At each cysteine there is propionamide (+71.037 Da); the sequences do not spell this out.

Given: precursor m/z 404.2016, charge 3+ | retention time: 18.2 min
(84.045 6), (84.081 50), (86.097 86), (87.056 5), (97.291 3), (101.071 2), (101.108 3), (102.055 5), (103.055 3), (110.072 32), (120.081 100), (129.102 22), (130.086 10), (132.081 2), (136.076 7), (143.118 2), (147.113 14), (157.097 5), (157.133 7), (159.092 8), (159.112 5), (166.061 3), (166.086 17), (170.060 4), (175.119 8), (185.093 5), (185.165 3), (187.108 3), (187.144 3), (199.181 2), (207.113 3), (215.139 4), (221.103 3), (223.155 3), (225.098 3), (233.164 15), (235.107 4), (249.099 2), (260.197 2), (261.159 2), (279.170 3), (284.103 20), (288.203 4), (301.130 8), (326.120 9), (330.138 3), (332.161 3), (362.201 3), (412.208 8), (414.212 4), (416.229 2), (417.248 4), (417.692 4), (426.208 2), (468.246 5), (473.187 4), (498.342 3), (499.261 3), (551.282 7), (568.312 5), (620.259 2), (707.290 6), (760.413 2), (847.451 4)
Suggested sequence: unassigned
Observed mass: 1209.583 Da

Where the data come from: Material from Homo sapiens was analysed. Thrombi homogenized in urea/thiourea/DDM/DTT lysis buffer, 100 µg protein short-run on urea PAGE, gel cut at 40 kDa, in-gel trypsin digestion; nanoLC (EASY-Spray C18, 120 min gradient) on Q Exactive Plus, label-free DDA. Conditions of this sample: material: cerebral thrombus; clinical group: acute ischemic stroke with large vessel occlusion; treatment: mechanical thrombectomy; extract: gel portion 130-40 kDa, in-gel tryptic digest. The proteins had been digested by trypsin. Dissociation method: HCD.